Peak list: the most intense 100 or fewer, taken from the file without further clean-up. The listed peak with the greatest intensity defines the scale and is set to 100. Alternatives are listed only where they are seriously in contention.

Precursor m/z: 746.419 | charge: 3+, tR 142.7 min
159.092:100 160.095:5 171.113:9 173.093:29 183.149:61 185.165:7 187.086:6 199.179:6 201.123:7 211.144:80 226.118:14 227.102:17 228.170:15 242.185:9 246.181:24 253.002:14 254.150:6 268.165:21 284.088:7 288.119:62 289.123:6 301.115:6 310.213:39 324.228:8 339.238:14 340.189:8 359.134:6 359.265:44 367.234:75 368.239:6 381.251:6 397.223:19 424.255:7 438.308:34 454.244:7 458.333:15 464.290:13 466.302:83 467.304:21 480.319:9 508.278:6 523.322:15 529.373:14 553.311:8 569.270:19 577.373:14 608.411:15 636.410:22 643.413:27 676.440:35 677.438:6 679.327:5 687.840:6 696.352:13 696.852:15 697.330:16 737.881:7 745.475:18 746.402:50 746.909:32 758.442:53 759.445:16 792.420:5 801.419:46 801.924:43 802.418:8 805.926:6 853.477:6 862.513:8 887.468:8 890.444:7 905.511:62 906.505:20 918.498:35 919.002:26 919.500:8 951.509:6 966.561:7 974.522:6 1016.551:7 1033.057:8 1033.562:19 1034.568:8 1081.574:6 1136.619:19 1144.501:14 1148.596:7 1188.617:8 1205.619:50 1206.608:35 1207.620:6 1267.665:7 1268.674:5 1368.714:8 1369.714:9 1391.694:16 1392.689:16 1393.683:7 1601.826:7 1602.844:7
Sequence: GIPLVGVPLWGDQFDNAVLVK, firm
Calculated monoisotopic mass: 2236.2256 Da | Explained intensity: 55% | Bonds covered: 16 of 20 | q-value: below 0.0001 | Protein's organism: Nematostella vectensis
Annotation: 159.092 -> imm W, 466.302 -> int(PLVGV), 367.234 -> int(PLVG), 905.511 -> y8, 758.442 -> y7, 1205.619 -> y11, 801.419 -> y14++, 359.265 -> y3, 801.924 -> y14++ M+1, 310.213 -> int(PLV), 643.413 -> y6, 246.181 -> y2, 636.410 -> b7, 268.165 -> b3, 467.304 -> int(PLVGV) M+1, 397.223 -> int(PLW), 1033.562 -> y9, 569.270 -> int(PLWGD), 1391.694 -> y12, 697.330 -> int(PLWGDQ), 759.445 -> y7 M+1, 1392.689 -> y12 M+1, 458.333 -> y4, 228.170 -> y2-H2O, 608.411 -> a7, 696.852 -> y12++ M+1, 529.373 -> y5, 696.352 -> y12++, 171.113 -> b2, 480.319 -> b5, 802.418 -> y14++ M+2, 1034.568 -> y9 M+1, 324.228 -> int(IPL), 1016.551 -> y9-NH3, 454.244 -> int(PLWG), 1393.683 -> y12 M+2, 1148.596 -> y10, 1601.826 -> y14, 301.115 -> int(GDQ), 381.251 -> b4, 254.150 -> int(GVP), 508.278 -> y9-H2O++, 368.239 -> int(PLVG) M+1, 359.134 -> int(WGD), 687.840 -> y12-NH3++, 160.095 -> imm W M+1, 792.420 -> y14-H2O++

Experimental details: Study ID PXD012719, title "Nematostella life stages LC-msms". This sample is of Nematostella vectensis origin. The digestion used trypsin. Setup: Q Exactive, HCD.